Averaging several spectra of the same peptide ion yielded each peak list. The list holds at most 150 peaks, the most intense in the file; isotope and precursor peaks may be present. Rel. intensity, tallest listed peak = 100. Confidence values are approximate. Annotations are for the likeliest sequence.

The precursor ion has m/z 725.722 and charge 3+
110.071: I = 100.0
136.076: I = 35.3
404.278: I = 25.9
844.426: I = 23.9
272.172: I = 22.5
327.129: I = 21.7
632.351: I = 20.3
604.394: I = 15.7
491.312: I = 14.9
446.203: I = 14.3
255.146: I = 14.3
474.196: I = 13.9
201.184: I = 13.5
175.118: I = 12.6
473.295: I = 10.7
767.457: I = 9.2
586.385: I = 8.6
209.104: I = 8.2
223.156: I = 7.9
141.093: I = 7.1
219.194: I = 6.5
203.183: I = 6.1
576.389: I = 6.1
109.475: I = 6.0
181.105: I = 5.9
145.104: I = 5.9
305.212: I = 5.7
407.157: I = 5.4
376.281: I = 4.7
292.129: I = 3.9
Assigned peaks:
- imm. H, 110.071
- imm. Y, 136.076
- b1, 404.278
- y7, 844.426
- y2, 272.172
- int. PDN, 327.129
- y5, 632.351
- b3, 604.394
- b2, 491.312
- y2-NH3, 255.146
- int. PDNF, 474.196
- y1, 175.118
- b2-H2O, 473.295
- b4, 767.457
- b3-H2O, 586.385
- int. AH, 209.104
- int. AH-CO, 181.105
- whole tag, 305.212
- int. YQD, 407.157
- a1, 376.281
- int. YQ, 292.129
Candidates, best first:
- (+304.21)-VSLYQDAHIPDNFVPR (99%)
Modified residues: an iTRAQ 8-plex tag on the N-terminus
Intensity explained: 84%
Bonds covered: 8 of 15
Taxon: Arabidopsis thaliana
Order not shown by the fragments: Q5-I9, P10-D11, N12-V14

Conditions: This sample is of Arabidopsis thaliana origin. MS2 fragmentation method: HCD.